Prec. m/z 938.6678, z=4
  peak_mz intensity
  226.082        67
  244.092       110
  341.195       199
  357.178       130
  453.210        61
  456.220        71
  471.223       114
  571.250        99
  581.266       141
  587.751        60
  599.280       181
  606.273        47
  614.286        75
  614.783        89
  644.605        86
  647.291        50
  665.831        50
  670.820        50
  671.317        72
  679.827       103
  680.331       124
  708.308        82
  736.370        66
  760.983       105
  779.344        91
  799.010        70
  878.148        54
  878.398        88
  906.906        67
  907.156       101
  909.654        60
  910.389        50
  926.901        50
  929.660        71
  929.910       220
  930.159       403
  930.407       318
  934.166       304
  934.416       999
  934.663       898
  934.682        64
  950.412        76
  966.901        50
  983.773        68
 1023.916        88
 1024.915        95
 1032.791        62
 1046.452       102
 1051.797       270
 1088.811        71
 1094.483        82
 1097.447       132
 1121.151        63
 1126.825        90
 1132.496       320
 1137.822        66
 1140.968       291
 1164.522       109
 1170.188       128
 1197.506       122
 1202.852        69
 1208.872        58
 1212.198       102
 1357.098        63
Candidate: ENLNQGFTHGFLLSFDNEQDRDTYMAHDDH[Carbamidomethyl]K
Assignment confidence: low
Runners-up: ENLNQGFTHGFLLSFDNEQDRDTYMAHDDHK[Carbamidomethyl], very low
Measured neutral mass: 3750.642 Da
Fragment matches under the best match: 226.082 (b(2)-18); 244.092 (b(2)); 341.195 (y(2)); 357.178 (b(3)); 453.210 (b(4)-18); 456.220 (y(3)); 471.223 (b(4)); 571.250 (y(4)); 581.266 (b(5)-18); 587.751 (y(9)^2); 599.280 (b(5)); 614.286 (b(11)-18^2); 614.783 (b(11)-17^2); 644.605 (y(15)^3); 670.820 (b(12)-18^2); 671.317 (b(12)-17^2); 679.827 (b(12)^2); 680.331 (b(12)^2 iso1); 708.308 (y(5)); 736.370 (b(13)^2); 760.983 (y(18)^3); 779.344 (y(6)); 910.389 (y(7)); 934.166 (p-18^4); 934.416 (p-17^4); 934.663 (p-17^4 iso1); 983.773 (y(24)^3); 1023.916 (y(16)^2); 1032.791 (y(25)^3); 1051.797 (y(26)^3); 1094.483 (y(27)^3); 1097.447 (y(17)^2); 1132.496 (y(28)^3); 1137.822 (b(29)^3); 1140.968 (y(18)^2); 1170.188 (y(29)^3); 1197.506 (y(19)^2)

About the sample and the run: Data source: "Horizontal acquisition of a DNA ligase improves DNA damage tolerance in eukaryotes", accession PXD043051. Derived from Adineta vaga. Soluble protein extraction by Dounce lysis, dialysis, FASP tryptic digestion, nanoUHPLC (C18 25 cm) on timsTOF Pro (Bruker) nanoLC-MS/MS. Conditions of this sample: material: whole animal soluble protein extract. The protease used was trypsin. Instrument = timsTOF Pro.